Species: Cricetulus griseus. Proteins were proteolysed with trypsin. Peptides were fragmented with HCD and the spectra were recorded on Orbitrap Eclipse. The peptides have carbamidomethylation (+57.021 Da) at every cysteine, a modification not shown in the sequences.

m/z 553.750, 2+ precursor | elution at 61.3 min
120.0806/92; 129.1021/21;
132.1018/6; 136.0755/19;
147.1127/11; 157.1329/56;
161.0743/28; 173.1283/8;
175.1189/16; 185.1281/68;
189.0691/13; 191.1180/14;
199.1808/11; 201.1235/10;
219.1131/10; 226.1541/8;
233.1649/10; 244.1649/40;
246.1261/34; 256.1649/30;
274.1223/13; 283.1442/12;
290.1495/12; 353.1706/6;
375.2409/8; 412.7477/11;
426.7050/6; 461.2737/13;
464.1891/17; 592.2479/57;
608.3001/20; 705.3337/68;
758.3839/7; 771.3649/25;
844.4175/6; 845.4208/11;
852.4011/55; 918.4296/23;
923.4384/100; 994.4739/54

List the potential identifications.
GMFYNSYPK, probability 99%

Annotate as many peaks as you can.
immonium F = 120.0806, y2+ = 244.1649, a2+ = 161.0743, y6+ = 771.3649, y7+ = 918.4296, y1-H2O+ = 129.1021, y5+ = 608.3001, immonium Y = 136.0755, b2+ = 189.0691, y1+ = 147.1127, y2-H2O+ = 226.1541
Probable second peptide in the scan: IAAFLQCER [z=2] - y1+ = 175.1189, b2+ = 185.1281, b3+ = 256.1649, y3+ = 464.1891, y4+ = 592.2479, y5+ = 705.3337, y6+ = 852.4011, y7+ = 923.4384, y8+ = 994.4739